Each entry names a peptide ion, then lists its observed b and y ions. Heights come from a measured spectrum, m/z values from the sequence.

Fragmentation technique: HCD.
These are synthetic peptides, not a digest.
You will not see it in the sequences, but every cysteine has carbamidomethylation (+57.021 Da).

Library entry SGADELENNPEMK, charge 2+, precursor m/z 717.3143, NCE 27
145.061 15 b2+
147.113 17 y1+
216.098 18 b3+
278.153 18 y2+
331.125 28 b4+
460.167 24 b5+
504.249 49 y4+
618.292 17 y5+
732.334 48 y6+
861.377 100 y7+
974.461 78 y8+
1218.531 24 y10+

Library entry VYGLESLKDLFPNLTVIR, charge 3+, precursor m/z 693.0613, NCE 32
175.119 8 y1+
263.139 18 b2+
288.203 5 y2+
320.160 20 b3+
387.271 8 y3+
406.753 39 y7++
433.245 2 b4+
480.287 5 y8++
488.319 22 y4+
503.266 3 b9++
562.287 2 b5+
601.403 18 y5+
658.390 9 y11++
714.932 2 y12++
715.446 22 y6+
758.448 6 y13++
762.403 3 b7+
812.499 100 y7+
822.970 10 y14++
879.512 3 y15++
890.498 2 b8+
908.022 37 y16++
959.567 20 y8+
989.554 11 y17++
1005.525 11 b9+
1072.651 9 y9+
1118.609 14 b10+
1187.678 18 y10+
1265.678 7 b11+
1315.773 8 y11+
1515.889 2 y13+

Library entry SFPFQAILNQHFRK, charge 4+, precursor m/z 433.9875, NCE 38
147.113 100 y1+
235.108 17 b2+
277.152 6 y6+++
303.214 8 y2+
332.160 5 b3+
415.225 7 y6++
450.282 8 y3+
471.767 15 y7++
587.341 24 y4+
715.400 16 y5+
829.443 32 y6+
942.527 24 y7+
1126.648 6 y9+

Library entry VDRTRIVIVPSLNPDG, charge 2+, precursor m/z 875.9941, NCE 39
191.066 6 y2+
288.119 100 y3+
371.204 7 b3+
402.162 17 y4+
477.298 32 b8++
526.832 27 b9++
575.359 16 b10++
618.875 29 b11++
675.417 13 b12++
732.438 48 b13++
768.946 14 y14++
780.965 11 b14++
838.478 31 b15++
1052.657 11 b9+

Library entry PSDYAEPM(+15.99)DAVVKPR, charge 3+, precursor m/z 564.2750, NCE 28
175.119 11 y1+
185.092 32 b2+
250.171 8 y4++
272.172 8 y2+
299.705 7 y5++
300.119 23 b3+
335.224 18 y6++
400.267 11 y3+
463.182 12 b4+
499.335 33 y4+
514.781 100 y9++
534.219 17 b5+
579.303 11 y10++
598.404 22 y5+
614.821 29 y11++
663.262 39 b6+
696.353 21 y12++
753.867 44 y13++
784.468 15 y7+
797.383 70 y14++
931.503 10 y8+
1028.556 12 y9+

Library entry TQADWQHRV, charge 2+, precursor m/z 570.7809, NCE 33
230.114 47 b2+
274.187 12 y2+
301.151 8 b3+
411.246 18 y3+
416.178 6 b4+
420.709 4 y6++
456.228 11 y7++
512.241 8 b8++
539.305 14 y4+
725.384 36 y5+
840.411 26 y6+
911.448 100 y7+

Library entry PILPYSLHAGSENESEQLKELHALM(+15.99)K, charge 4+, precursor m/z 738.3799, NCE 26
147.113 3 y1+
211.144 68 b2+
294.148 6 y2+
324.228 33 b3+
461.263 9 b8++
478.269 3 y4+
496.782 3 b9++
615.328 2 y5+
721.887 2 y12++
723.020 7 y19+++
784.460 3 b7+
789.725 3 y21+++
843.430 3 y14++
844.080 3 y22+++
857.455 2 y7+
876.431 100 y23+++
914.125 77 y24+++
951.820 10 y25+++
979.978 14 y17++
1015.497 18 y18++
1084.026 6 y19++

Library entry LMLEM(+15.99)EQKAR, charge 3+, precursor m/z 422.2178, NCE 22
175.119 1 y1+
245.132 9 b2+
246.156 1 y2+
251.658 1 y4++
358.216 1 b3+
374.251 1 y3+
389.697 4 y6++
454.219 9 y7++
487.258 1 b4+
502.310 1 y4+
510.761 100 y8++
576.281 37 y9++
631.352 1 y5+
778.388 1 y6+
907.430 1 y7+
1020.514 1 y8+

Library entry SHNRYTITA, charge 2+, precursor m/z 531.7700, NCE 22
191.103 37 y2+
225.098 16 b2+
304.187 4 y3+
339.141 1 b3+
380.180 13 b6++
405.234 1 y4+
436.722 49 b7++
487.246 100 b8++
488.254 7 y8++
495.242 2 b4+
568.298 1 y5+
658.306 3 b5+
724.399 1 y6+
759.353 11 b6+
838.442 18 y7+
872.437 39 b7+
973.485 1 b8+

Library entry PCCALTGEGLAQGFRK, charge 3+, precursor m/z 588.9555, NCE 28
147.113 7 y1+
254.156 3 y4++
258.091 45 b2+
303.214 4 y2+
318.185 9 y5++
353.703 27 y6++
410.245 11 y7++
418.121 14 b3+
438.756 32 y8++
450.282 6 y3+
489.158 20 b4+
503.277 6 y9++
507.304 43 y4+
531.788 16 y10++
582.312 30 y11++
602.242 32 b5+
635.362 54 y5+
638.854 20 y12++
674.373 30 y13++
703.290 15 b6+
706.399 65 y6+
754.388 100 y14++
760.312 9 b7+
809.877 5 b15++
834.403 63 y15++
876.505 19 y8+
889.354 7 b8+
946.376 41 b9+
1005.548 4 y9+
1059.460 6 b10+
1062.569 8 y10+
1163.617 7 y11+
1276.701 2 y12+

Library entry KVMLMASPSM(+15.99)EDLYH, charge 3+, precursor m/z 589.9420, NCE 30
156.077 70 y1+
228.171 4 b2+
302.171 1 b5++
319.140 19 y2+
337.690 3 b6++
359.211 6 b3+
381.206 4 b7++
412.168 5 y6++
432.224 9 y3+
455.684 2 y7++
472.295 18 b4+
504.211 100 y8++
547.251 15 y4+
547.727 18 y9++
603.336 22 b5+
674.373 31 b6+
676.294 20 y5+
761.405 40 b7+
823.329 17 y6+
910.361 25 y7+
945.490 4 b9+
1007.414 20 y8+
1094.446 4 y9+
1165.483 1 y10+

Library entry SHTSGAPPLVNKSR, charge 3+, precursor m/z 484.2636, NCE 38
175.119 25 y1+
225.098 64 b2+
252.648 5 y4++
262.151 9 y2+
302.182 3 y5++
319.648 32 b7++
326.146 11 b3+
368.175 5 b8++
390.246 10 y3+
407.251 21 y7++
455.777 50 y8++
470.199 7 b5+
504.289 52 y4+
541.237 100 b6+
563.322 2 y11++
603.357 63 y5+
638.289 11 b7+
716.441 30 y6+
813.494 72 y7+
848.426 3 b9+
910.547 21 y8+
1038.605 3 y10+

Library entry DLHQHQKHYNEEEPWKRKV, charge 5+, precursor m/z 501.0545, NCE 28
118.086 23 y1+
229.118 15 b2+
246.181 3 y2+
265.692 3 y4++
316.151 7 b5++
342.174 7 b8+++
358.732 6 y5++
366.177 17 b3+
380.180 5 b6++
396.528 8 b9+++
402.282 9 y3+
407.258 100 y6++
434.543 6 b10+++
444.228 6 b7++
471.780 32 y7++
477.557 13 b11+++
493.253 21 y11+++
494.236 42 b4+
512.757 14 b8++
520.571 18 b12+++
530.377 33 y4+
536.301 20 y8++
538.939 21 y12+++
563.585 18 b13+++
581.637 11 y13+++
600.822 35 y9++
624.323 15 y14+++
651.310 8 b10++
657.844 44 y10++
670.010 11 y15+++
715.832 6 b11++
716.457 12 y5+
739.375 14 y11++
780.353 12 b12++
807.905 5 y12++
813.509 9 y6+
844.874 8 b13++